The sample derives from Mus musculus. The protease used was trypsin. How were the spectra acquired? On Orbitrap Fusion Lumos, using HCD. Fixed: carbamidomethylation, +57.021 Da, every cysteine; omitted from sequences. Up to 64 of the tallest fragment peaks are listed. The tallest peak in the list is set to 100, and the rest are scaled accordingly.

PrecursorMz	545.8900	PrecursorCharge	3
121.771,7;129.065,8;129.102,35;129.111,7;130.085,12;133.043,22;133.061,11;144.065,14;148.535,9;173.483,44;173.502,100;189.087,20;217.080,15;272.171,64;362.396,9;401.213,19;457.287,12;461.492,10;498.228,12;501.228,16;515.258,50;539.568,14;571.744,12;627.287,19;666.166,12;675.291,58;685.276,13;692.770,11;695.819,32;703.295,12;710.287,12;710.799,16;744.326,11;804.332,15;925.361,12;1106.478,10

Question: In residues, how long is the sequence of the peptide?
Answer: Peptide length = 13 residues.

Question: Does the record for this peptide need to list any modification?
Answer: No, none.

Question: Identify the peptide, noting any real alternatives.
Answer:
1) DTNKDEEECNEPR - firm, 99%

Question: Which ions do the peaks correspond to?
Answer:
- 133.043: imm C(cam)
- 189.087: a2
- 217.080: b2
- 272.171: y2
- 401.213: y3
- 498.228: y4-NH3
- 515.258: y4
- 675.291: y5
- 685.276: b6-H2O
- 703.295: b6
- 710.287: y11^2+
- 804.332: y6

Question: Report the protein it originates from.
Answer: E3 ubiquitin-protein ligase HECTD1 (Hectd1, Q69ZR2), residues 500 to 512.

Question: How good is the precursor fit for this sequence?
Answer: The m/z should be 545.8899 in theory, so the error is +0.2 ppm.